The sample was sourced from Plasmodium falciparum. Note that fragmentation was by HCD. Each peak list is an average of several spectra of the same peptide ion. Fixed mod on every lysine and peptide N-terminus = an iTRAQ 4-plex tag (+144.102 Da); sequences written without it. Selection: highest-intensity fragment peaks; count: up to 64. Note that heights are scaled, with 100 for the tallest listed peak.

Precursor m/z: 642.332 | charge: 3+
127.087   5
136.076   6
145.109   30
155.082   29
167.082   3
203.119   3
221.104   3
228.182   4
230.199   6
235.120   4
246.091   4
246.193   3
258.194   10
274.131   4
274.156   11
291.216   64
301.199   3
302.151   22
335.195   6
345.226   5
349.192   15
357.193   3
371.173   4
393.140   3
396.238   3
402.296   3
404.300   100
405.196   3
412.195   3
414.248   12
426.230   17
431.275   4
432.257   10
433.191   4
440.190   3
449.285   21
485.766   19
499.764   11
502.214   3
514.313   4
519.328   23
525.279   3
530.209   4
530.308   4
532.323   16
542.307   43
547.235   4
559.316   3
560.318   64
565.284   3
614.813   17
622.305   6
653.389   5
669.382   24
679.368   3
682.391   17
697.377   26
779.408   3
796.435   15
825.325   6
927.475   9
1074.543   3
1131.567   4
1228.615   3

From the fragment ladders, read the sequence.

For the precursor at m/z 642.332 in charge state 3+, the neutral mass is 1923.974 Da.

Reading from the C-terminal end, the y series starts at water plus a proton (19.018):
y1 291.216: +272.198 = K(+144.10)
y2 404.300: +113.084 = L/I
y3 519.328: +115.028 = D
y4 682.391: +163.063 = Y
y5 796.435: +114.044 = N
y6 927.475: +131.040 = M
y7 1074.543: +147.068 = F
y8 1131.567: +57.024 = G
y9 1228.615: +97.048 = P
Last y ion to whole peptide (MH+): 696.37 = a gap, not read here

b ions read from the N-terminal end; the starting point is a proton (1.007):
b1 258.194: +257.187 = L/I with the terminal +144.10
b2 345.226: +87.032 = S
b3 432.257: +87.031 = S
b4 560.318: +128.061 = Q
b5 697.377: +137.059 = H

The spectrum is assigned to ISSQHPGFMNYDIK, calculated mass 1923.976 Da. Telling L from I takes more than these masses.

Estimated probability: 99%
Ions assigned:
* 127.09 = internal PG-CO
* 136.08 = imm. Y
* 145.11 = whole tag
* 155.08 = internal PG
* 230.20 = a1
* 235.12 = internal HP
* 246.09 = internal MN
* 258.19 = b1
* 291.22 = y1
* 302.15 = internal PGF
* 345.23 = b2
* 349.19 = b5^2
* 393.14 = internal NYD
* 404.30 = y2
* 414.25 = b3-H2O
* 426.23 = b7^2
* 432.26 = b3
* 433.19 = internal PGFM
* 440.19 = internal SSQH
* 499.76 = b8^2
* 519.33 = y3
* 532.32 = a4
* 542.31 = b4-H2O
* 547.24 = internal PGFMN
* 560.32 = b4
* 565.28 = b9^2
* 614.81 = y9^2
* 622.31 = b10^2
* 669.38 = a5
* 679.37 = b5-H2O
* 682.39 = y4
* 697.38 = b5
* 779.41 = y5-NH3
* 796.44 = y5
* 927.48 = y6
* 1074.54 = y7
* 1131.57 = y8
* 1228.62 = y9